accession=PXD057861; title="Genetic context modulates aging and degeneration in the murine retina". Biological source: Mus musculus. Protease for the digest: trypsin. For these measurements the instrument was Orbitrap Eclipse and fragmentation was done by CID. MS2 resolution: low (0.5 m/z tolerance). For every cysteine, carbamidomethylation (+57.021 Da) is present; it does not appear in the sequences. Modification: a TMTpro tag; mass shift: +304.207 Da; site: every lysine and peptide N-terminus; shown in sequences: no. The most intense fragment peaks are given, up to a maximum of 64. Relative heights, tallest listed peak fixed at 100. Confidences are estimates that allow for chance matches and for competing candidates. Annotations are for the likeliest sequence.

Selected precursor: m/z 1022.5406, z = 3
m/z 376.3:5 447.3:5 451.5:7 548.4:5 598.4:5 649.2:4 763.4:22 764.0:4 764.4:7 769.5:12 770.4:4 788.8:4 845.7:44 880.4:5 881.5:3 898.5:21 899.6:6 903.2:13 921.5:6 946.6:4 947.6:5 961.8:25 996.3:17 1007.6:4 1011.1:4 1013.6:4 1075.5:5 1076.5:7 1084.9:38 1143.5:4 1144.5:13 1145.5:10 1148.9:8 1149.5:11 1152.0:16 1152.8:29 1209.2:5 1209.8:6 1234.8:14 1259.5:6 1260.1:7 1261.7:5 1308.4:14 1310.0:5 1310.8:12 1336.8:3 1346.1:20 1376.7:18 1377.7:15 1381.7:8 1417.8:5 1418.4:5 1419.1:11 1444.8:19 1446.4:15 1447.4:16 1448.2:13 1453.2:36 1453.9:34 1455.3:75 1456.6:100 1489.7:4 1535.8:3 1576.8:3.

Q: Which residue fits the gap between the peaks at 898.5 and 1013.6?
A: The residue mass of aspartate (D) is 115.0, which matches the gap of 115.1.

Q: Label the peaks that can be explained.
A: 376.3 is b1, 447.3 is b2, 548.4 is b3, 598.4 is y2, 649.2 is b4, 763.4 is b5, 769.5 is y4, 770.4 is y4 isotope, 788.8 is y8 2+, 845.7 is y9 2+, 880.4 is y5-H2O, 898.5 is y5, 899.6 is y5 isotope, 903.2 is y10 2+, 947.6 is b7, 961.8 is b13 2+, 996.3 is y12 2+, 1013.6 is y6, 1075.5 is b8, 1084.9 is b15 2+, 1144.5 is y7, 1145.5 is y7 isotope, 1149.5 is b16 2+, 1152.0 is y15 2+, 1209.2 is y16 2+, 1234.8 is b18 2+, 1260.1 is y17 2+, 1261.7 is b10, 1308.4 is b19 2+, 1336.8 is y19-H2O 2+, 1346.1 is y19 2+, 1376.7 is b11, 1377.7 is b11 isotope, 1489.7 is b12, 1576.8 is y8

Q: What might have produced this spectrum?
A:
1) AATTNPSQGEDLKMDEGNFK (confidence 0.99)

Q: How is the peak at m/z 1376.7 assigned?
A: That peak, m/z 1376.7, is b11: the first 11 residues (AATTNPSQGED), charge 1+.

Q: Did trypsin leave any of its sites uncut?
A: Cleavage was missed after K13, for a total of 1.

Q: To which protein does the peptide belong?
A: Neural cell adhesion molecule 1 (Ncam1, P13595), residues 1010 to 1029.